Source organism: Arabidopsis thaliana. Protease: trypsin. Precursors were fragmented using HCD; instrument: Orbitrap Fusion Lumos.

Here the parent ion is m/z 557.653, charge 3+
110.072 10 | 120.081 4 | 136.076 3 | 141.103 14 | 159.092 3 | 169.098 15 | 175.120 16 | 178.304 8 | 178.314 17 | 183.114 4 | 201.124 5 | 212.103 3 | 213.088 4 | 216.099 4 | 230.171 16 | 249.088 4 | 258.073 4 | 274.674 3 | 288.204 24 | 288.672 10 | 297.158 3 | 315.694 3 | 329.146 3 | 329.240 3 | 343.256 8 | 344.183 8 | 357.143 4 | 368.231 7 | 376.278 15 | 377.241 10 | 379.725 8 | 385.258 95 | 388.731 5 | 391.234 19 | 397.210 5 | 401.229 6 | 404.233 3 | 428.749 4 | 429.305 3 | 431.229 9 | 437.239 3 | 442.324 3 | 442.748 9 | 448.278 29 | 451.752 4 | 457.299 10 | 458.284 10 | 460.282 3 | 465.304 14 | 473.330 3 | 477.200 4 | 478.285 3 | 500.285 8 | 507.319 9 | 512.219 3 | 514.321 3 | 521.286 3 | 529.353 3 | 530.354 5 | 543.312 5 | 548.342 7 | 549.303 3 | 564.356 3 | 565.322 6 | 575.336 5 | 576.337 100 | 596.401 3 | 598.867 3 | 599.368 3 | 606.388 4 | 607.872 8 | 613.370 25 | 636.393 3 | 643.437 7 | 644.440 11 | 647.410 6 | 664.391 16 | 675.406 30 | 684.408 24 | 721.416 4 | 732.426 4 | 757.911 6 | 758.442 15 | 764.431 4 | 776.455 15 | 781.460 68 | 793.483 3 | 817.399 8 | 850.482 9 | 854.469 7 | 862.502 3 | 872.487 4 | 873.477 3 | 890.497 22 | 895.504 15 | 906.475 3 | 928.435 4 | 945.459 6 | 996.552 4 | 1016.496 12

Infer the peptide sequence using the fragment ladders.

Precursor (3+) at m/z 557.653: neutral mass 1669.937 Da.

Reading from the C-terminal end, the y series starts at water plus a proton (19.018):
y1 175.120: +156.102 = R
y2 288.204: +113.084 = L/I
y3 385.258: +97.054 = P
y4 500.285: +115.027 = D
y5 613.370: +113.085 = L/I
y6 684.408: +71.038 = A
y7 781.460: +97.052 = P
y8 895.504: +114.044 = N
y9 996.552: +101.048 = T
Beyond the last y ion, up to the whole peptide (MH+): 674.39 = an unresolved gap

b ladder from the N-terminus, baseline proton = 1.007:
b1 377.241: +376.234 = F with the terminal +229.16
b2 448.278: +71.037 = A
b3 576.337: +128.059 = Q
b4 675.406: +99.069 = V
b5 776.455: +101.049 = T
b6 890.497: +114.042 = N

Spectrum assigned to (+229.16)-FAQVTNPAIDPLR (calc. 1669.935 Da). The masses do not tell L from I, so that choice is not read from the ladders.

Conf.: confident
Ion assignments: F immonium 120.081, internal PA-CO 141.103, internal PA 169.098, y1 175.120, internal VT-H2O 183.114, internal VT 201.124, internal NP 212.103, internal DP 213.088, internal TN 216.099, tag ion 230.171, y2 288.204, y3-NH3 368.231, b1 377.241, y3 385.258, y7++ 391.234, internal PAID 397.210, b2 448.278, y4 500.285, a3 548.342, b3 576.337, y5 613.370, a4 647.410, b4 675.406, y6 684.408, b5-H2O 758.442, y7-NH3 764.431, b5 776.455, y7 781.460, a6 862.502, b6-H2O 872.487, b6-NH3 873.477, b6 890.497, y8 895.504, y9 996.552